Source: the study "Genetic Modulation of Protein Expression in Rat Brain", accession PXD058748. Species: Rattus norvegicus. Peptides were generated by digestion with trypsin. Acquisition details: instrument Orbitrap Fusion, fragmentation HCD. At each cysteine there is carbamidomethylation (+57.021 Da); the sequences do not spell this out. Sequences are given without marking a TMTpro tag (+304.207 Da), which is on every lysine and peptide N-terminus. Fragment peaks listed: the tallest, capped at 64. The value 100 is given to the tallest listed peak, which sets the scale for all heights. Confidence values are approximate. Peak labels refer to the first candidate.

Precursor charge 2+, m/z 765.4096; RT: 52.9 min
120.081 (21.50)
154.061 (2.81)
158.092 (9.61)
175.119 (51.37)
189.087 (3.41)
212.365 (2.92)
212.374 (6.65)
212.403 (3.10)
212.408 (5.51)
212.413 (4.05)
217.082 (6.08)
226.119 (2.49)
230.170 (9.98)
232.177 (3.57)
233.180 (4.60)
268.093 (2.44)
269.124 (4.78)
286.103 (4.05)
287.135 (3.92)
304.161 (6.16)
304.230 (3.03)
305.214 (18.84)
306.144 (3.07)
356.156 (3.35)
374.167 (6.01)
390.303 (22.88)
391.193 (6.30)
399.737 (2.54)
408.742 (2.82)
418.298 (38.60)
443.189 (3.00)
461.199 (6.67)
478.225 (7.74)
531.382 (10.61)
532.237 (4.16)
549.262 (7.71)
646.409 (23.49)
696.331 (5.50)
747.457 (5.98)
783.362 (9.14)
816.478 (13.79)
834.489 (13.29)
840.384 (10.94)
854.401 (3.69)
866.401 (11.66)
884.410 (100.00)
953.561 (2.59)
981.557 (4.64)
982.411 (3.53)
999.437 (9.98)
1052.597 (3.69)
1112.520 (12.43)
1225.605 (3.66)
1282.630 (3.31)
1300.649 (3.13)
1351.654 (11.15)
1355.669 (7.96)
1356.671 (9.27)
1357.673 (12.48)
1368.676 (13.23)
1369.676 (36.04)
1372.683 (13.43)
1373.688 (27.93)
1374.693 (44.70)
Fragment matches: 120.081 = imm(F), 158.092 = y1-NH3, 175.119 = y1, 189.087 = internal-TS, 217.082 = internal-DT, 287.135 = y2-NH3, 304.161 = y2, 305.214 = intact tag, 306.144 = internal-SFA, 374.167 = y3-NH3, 390.303 = a1, 391.193 = y3, 418.298 = b1, 461.199 = y4-NH3, 478.225 = y4, 531.382 = b2, 532.237 = y5-NH3, 549.262 = y5, 646.409 = b3, 696.331 = y6, 747.457 = b4, 783.362 = y7, 816.478 = b5-H2O, 834.489 = b5, 866.401 = y8-H2O, 884.410 = y8, 953.561 = a6, 981.557 = b6, 982.411 = y9-NH3, 999.437 = y9, 1052.597 = b7, 1112.520 = y10
Interpretation: LLDTSFASSER
Est. probability: 0.99
Molecular formula: C60[13C]7H109N15[15N]2O23
Monoisotopic mass: 1528.8058 Da
Error: -0.7 ppm
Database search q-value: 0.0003
Protein: Protein bassoon (Bsn, O88778)
Protein positions: 2800-2810
Taxon: Rattus norvegicus
Measured neutral mass: 1528.805 Da